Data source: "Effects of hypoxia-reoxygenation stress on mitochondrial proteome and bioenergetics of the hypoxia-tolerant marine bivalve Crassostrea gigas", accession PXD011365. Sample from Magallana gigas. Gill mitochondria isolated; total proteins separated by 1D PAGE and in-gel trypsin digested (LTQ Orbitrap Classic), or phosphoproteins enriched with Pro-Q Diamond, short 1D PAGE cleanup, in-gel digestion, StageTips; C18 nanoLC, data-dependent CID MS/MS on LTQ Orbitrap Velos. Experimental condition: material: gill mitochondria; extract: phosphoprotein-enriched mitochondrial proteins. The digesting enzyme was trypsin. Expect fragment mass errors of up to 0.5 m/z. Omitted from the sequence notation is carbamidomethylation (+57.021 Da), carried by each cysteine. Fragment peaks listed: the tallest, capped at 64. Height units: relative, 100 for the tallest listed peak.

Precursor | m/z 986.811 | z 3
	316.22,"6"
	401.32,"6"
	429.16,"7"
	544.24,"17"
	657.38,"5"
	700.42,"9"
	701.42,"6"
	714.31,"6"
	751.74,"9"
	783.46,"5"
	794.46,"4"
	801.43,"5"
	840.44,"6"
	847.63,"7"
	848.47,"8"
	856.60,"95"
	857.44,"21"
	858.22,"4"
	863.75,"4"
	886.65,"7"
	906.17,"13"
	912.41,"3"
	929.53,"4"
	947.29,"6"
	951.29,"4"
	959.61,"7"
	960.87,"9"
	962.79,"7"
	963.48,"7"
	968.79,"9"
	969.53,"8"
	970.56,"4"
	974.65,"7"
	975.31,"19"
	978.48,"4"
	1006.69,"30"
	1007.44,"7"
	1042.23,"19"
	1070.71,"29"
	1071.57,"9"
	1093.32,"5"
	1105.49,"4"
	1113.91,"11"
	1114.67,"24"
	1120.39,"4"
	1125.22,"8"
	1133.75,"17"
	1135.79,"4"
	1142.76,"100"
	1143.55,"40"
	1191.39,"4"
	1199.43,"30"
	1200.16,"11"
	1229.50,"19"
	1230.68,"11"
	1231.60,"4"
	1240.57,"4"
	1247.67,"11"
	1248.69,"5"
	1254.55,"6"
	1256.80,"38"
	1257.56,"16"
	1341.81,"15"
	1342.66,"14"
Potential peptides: {"EM[Oxidation]GLDLGSGASNVPINFTKDEINMYVK": 0.99}
Modifications: oxidation on M2
Chemical formula: C128H204N32O44S2
Bond coverage: 13 of 26
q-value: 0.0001
Source protein: glycerol-3-phosphate dehydrogenase (CGI_10005907, K1PW39)
Species: Magallana gigas
Neutral mass: 2957.411 Da
Order not fixed by the main ion series: E1-M2, G3-L4, S11-N12, P14-I15, N16-F17, T18-K19, D20-K27
Matched peaks:
	316.22,"6" = unassigned
	401.32,"6" = unassigned
	429.16,"7" = b4-H2O+
	544.24,"17" = b5-H2O+
	657.38,"5" = b6-H2O+
	700.42,"9" = unassigned
	701.42,"6" = unassigned
	714.31,"6" = unassigned
	751.74,"9" = y12++
	783.46,"5" = unassigned
	794.46,"4" = unassigned
	801.43,"5" = b8-H2O+
	840.44,"6" = unassigned
	847.63,"7" = unassigned
	848.47,"8" = unassigned
	856.60,"95" = y14++
	857.44,"21" = unassigned
	858.22,"4" = unassigned
	863.75,"4" = unassigned
	886.65,"7" = unassigned
	906.17,"13" = y15++
	912.41,"3" = unassigned
	929.53,"4" = unassigned
	947.29,"6" = b10+
	951.29,"4" = unassigned
	959.61,"7" = unassigned
	960.87,"9" = unassigned
	962.79,"7" = unassigned
	963.48,"7" = unassigned
	968.79,"9" = unassigned
	969.53,"8" = unassigned
	970.56,"4" = unassigned
	974.65,"7" = b19++
	975.31,"19" = unassigned
	978.48,"4" = unassigned
	1006.69,"30" = y17++
	1007.44,"7" = unassigned
	1042.23,"19" = y18++
	1070.71,"29" = y19++
	1071.57,"9" = unassigned
	1093.32,"5" = unassigned
	1105.49,"4" = unassigned
	1113.91,"11" = y20++
	1114.67,"24" = unassigned
	1120.39,"4" = unassigned
	1125.22,"8" = unassigned
	1133.75,"17" = y21-H2O++
	1135.79,"4" = unassigned
	1142.76,"100" = y21++
	1143.55,"40" = unassigned
	1191.39,"4" = unassigned
	1199.43,"30" = y22++
	1200.16,"11" = unassigned
	1229.50,"19" = b13-H2O+
	1230.68,"11" = b13-H2O+ isotope
	1231.60,"4" = unassigned
	1240.57,"4" = y10+
	1247.67,"11" = b13+ or y23-H2O++
	1248.69,"5" = unassigned
	1254.55,"6" = unassigned
	1256.80,"38" = y23++
	1257.56,"16" = unassigned
	1341.81,"15" = y25++
	1342.66,"14" = unassigned